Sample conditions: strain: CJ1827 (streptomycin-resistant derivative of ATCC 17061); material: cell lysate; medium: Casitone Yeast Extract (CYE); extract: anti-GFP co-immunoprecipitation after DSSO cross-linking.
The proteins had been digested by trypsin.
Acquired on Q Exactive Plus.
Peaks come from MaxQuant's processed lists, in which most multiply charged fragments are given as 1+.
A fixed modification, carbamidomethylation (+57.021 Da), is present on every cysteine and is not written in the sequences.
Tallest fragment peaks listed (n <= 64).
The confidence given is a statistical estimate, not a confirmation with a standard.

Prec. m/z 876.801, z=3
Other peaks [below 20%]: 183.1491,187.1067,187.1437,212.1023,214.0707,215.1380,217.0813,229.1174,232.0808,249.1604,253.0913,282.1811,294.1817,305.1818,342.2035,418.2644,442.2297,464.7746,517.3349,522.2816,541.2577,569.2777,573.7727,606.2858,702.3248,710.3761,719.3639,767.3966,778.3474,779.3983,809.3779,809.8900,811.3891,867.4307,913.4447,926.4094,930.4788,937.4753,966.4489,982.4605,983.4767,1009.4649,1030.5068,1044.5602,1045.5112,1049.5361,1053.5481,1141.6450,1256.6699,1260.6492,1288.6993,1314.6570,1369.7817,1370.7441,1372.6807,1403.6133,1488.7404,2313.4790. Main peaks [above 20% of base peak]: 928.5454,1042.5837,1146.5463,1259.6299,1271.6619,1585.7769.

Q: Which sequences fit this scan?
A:
  TDPNLKNEAYILDVNPNSIVISAK [0.99]

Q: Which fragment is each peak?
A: y3 +SAK 305.1818, y4 +I 418.2644, y5 +V 517.3349, y9 928.5454, y9^2 464.7746, y10 +N 1042.5837, y11 +V 1141.6450, y12 +D 1256.6699, y13 +L 1369.7817, y19^2 1044.5602, b2 +TD 217.0813, b5 +PNL 541.2577, b9 983.4767, b10 +Y 1146.5463, b10^2 573.7727, b11 +I 1259.6299, b9-NH3 966.4489, int PN 212.1023, int LD 229.1174, int ILD 342.2035, int LDVN 442.2297